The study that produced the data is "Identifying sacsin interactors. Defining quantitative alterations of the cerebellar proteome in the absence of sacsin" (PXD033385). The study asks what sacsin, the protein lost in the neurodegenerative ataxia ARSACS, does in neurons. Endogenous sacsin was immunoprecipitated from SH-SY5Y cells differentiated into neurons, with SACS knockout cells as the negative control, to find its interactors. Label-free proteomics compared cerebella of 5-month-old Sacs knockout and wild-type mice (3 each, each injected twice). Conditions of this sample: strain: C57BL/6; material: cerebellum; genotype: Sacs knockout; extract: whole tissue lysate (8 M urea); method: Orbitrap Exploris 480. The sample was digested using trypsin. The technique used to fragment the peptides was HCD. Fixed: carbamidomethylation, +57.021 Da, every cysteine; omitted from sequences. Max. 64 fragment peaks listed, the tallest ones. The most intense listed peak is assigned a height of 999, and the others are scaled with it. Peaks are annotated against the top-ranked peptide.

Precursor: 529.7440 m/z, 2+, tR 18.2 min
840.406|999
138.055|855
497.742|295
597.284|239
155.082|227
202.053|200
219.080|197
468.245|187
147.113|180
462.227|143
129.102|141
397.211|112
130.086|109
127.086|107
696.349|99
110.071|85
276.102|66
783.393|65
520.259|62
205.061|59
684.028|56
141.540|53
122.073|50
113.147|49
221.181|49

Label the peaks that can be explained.
mz,ion
147.113,y1 +K
397.211,y3 +SY
468.245,y4 +A
597.284,y5 +E
696.349,y6 +V
783.393,y7 +S
840.406,y8 +G
219.080,b2 +AM[+15.9949]
276.102,b3 +G
129.102,y1-18
130.086,y1-17
155.082,b2-64
497.742,p-64^2

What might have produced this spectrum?
* AM[+15.9949]GSVEASYK (confidence 0.99)